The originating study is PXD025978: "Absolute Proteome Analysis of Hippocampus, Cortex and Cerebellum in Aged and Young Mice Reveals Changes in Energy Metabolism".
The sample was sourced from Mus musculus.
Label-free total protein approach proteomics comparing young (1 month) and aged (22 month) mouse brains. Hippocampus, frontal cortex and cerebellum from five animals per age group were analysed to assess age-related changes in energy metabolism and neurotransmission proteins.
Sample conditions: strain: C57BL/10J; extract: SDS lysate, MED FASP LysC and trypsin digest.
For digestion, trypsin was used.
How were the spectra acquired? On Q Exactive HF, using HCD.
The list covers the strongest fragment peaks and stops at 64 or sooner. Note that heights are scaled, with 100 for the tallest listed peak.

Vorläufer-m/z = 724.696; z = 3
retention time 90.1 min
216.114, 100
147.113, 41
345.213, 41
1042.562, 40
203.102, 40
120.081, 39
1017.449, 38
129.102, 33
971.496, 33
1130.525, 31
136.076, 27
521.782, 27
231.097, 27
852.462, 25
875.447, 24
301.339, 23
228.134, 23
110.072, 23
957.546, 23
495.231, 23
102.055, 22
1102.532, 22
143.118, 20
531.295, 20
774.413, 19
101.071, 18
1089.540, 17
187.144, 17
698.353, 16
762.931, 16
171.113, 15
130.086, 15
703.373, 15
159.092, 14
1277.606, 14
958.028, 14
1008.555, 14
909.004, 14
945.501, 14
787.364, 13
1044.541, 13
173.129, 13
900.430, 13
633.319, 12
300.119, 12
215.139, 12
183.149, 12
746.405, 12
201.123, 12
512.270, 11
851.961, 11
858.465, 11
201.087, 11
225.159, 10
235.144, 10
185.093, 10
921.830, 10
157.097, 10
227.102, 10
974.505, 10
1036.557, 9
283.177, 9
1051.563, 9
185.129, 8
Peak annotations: immonium E at 102.055, y1-H2O+ at 129.102, y1-NH3+ at 130.086, y1+ at 147.113, immonium W at 159.092, a2+ at 203.102, b2+ at 231.097, b3-H2O+ at 300.119, y3+ at 345.213, internal-PSDVI at 512.270, y9++ at 521.782, y4+ at 531.295, internal-PSDVIW at 698.353, y7+ at 858.465, y8+ at 945.501, y17++ at 971.496, b9+ at 1017.449, y9+ at 1042.562, a10+ at 1102.532, b10+ at 1130.525
ID: TESDEERGLIPSDVIWPTK
Probability: 0.90
Other contenders: n/a
Modified residues: none; Bond coverage: 8 of 18; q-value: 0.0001